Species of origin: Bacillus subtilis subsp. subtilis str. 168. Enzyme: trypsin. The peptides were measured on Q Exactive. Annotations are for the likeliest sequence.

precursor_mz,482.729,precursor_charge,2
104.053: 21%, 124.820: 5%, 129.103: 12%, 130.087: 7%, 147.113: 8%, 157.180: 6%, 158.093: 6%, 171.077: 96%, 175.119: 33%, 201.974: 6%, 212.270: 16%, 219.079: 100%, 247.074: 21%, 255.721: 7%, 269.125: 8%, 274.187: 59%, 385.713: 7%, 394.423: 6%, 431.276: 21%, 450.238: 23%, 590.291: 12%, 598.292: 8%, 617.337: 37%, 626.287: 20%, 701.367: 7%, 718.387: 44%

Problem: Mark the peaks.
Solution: 147.113: y(1) | 431.276: y(3) | 617.337: y(5) | 718.387: y(6) | 247.074: b(2) | 129.103: y(1)-H2O | 130.087: y(1)-NH3 | 701.367: y(6)-NH3 | 219.079: a(2) | 104.053: Imm-M

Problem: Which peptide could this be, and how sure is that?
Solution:
* DMTGEQRK	98%

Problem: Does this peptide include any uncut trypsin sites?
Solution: 1 altogether: after R7.

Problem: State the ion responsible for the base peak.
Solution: m/z 219.079 is identified as a(2), representing the first 2 residues (DM), charge 1+, minus CO.

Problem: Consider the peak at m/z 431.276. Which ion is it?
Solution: m/z 431.276, ion y(3), the last 3 residues (QRK), charge 1+.

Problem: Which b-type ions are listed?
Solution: b2.